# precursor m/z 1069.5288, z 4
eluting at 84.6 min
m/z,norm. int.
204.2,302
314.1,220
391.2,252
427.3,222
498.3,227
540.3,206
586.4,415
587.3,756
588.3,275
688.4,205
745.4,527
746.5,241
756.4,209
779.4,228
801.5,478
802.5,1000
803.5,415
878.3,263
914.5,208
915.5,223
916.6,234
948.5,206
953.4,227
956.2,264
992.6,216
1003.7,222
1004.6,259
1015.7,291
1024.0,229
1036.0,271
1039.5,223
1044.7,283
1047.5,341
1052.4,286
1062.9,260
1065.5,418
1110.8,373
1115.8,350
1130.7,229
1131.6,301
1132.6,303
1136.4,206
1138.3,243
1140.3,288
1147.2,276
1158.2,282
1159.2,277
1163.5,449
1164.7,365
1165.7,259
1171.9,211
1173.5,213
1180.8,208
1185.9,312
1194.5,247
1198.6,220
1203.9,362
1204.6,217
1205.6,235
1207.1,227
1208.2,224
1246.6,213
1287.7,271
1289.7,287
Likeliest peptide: QGQIIYNWQGAQSTQDEVAASAILTAQLDEELGGTPVQ[Deamidated]SR as its M+1 isotope (medium); QGQIIYNWQGAQSTQDEVAASAILTAQ[Deamidated]LDEELGGTPVQ[Deamidated]SR (very low)
Marked peaks (first sequence):
m/z 314.1: b3
m/z 391.2: y3
m/z 427.3: b4
m/z 540.3: b5
m/z 587.3: y5
m/z 588.3: y5 iso1
m/z 688.4: y6
m/z 745.4: y7
m/z 746.5: y7 iso1
m/z 802.5: y8
m/z 803.5: y8 iso1
m/z 915.5: y9
m/z 1003.7: b8
m/z 1044.7: y10
m/z 1131.6: b9
m/z 1173.5: y11

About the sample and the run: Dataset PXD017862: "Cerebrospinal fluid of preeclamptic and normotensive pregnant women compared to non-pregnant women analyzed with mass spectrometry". The biological source of the sample is Homo sapiens. CSF (1 mL) taken before anesthetic administration, centrifuged within one hour, stored at -80 °C; label-free LC-MS/MS on an Orbitrap Fusion Lumos. Sample details: material: cerebrospinal fluid. For digestion, trypsin was used. Mass spectrometer Orbitrap Fusion Lumos, fragmentation HCD. Fragments were measured at unit resolution, so match them within 0.5 m/z.